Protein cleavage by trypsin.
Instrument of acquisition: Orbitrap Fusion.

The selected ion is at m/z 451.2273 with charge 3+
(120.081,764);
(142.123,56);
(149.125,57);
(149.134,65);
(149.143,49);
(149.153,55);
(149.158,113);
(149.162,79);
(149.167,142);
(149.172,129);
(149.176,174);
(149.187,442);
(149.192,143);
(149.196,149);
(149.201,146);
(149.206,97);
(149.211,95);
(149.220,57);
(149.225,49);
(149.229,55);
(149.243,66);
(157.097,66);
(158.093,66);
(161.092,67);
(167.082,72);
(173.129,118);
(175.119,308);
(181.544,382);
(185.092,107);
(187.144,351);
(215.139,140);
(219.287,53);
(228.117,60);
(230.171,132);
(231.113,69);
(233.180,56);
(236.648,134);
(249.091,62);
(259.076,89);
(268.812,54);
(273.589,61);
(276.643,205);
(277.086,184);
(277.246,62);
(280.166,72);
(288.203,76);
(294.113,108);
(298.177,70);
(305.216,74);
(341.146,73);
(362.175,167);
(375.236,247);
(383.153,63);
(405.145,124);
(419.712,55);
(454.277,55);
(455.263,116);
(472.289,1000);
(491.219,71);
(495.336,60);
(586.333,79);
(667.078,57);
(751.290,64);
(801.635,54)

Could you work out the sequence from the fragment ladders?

A precursor at m/z 451.2273 with charge 3+ means a neutral mass of 1350.660 Da.

Starting from water plus a proton (19.018), the y series reads from the C-terminus:
y1 175.119: +156.101 = R
y2 288.203: +113.084 = L/I
y3 375.236: +87.033 = S
y4 472.289: +97.053 = P
y5 586.333: +114.044 = N
Step from the last y ion to MH+: 765.33 = residues left unassigned

b series, read from the N-terminus, beginning at a proton (1.007):
b2 215.139: +214.132 = maybe L/I + T; order not shown
b3 362.175: +147.036 = M(+15.99)
b4 491.219: +129.044 = E

Across the two ladders, b 491.219 to the complement of y 586.333: 275.12 = maybe F + Q; order not shown

What the steps support is <gap 214.132>M(ox)E<gap 275.12>NPSLR; they leave the rest open. L = Leu or Ile.

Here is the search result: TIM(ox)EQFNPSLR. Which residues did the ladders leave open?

- TI: calculated 214.132, observed 214.132
- QF: calculated 275.127, observed 275.12
Whole peptide: calculated 1350.660 Da, measured 1350.660.

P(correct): 99%
Fragment ions: 175.12 y1, 288.20 y2, 375.24 y3, 472.29 y4, 236.65 y4(2+), 586.33 y5, 215.14 b2, 362.18 b3, 491.22 b4, 158.09 y1-17, 454.28 y4-18, 455.26 y4-17, 298.18 b3-64, 187.14 a2, 157.10 internal PS-28, 167.08 internal PS-18, 185.09 internal PS, 249.09 internal M(ox)E-28, 259.08 internal M(ox)E-18, 277.09 internal M(ox)E, 405.15 internal M(ox)EQ, 120.08 imm. F